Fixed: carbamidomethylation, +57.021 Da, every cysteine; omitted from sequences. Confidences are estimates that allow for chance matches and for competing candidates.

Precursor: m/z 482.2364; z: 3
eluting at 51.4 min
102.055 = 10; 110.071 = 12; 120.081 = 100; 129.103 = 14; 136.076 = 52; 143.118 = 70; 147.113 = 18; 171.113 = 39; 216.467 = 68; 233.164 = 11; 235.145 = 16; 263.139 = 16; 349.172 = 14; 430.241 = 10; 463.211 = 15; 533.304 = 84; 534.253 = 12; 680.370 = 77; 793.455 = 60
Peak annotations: 102.055 imm. E | 120.081 imm. F | 129.103 y1-H2O | 136.076 imm. Y | 147.113 y1 | 235.145 a2 | 263.139 b2 | 349.172 y3 | 463.211 y4 | 534.253 y5
Leading candidate: YVTTVAEFANSDK [90%]
Mods: none
Elemental formula: C64H97N15O23
Error: -0.6 ppm
Intensity explained: 38%
Taxon: Streptococcus mutans

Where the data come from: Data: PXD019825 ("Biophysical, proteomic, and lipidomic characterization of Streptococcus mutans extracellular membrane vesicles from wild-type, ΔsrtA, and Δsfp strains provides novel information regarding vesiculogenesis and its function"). The sample was taken from Streptococcus mutans serotype C. Experimental condition: material: cytoplasmic membrane; medium: Terleckyj defined medium; genotype: sfp deletion. Protease: trypsin. Data were collected on Q Exactive HF.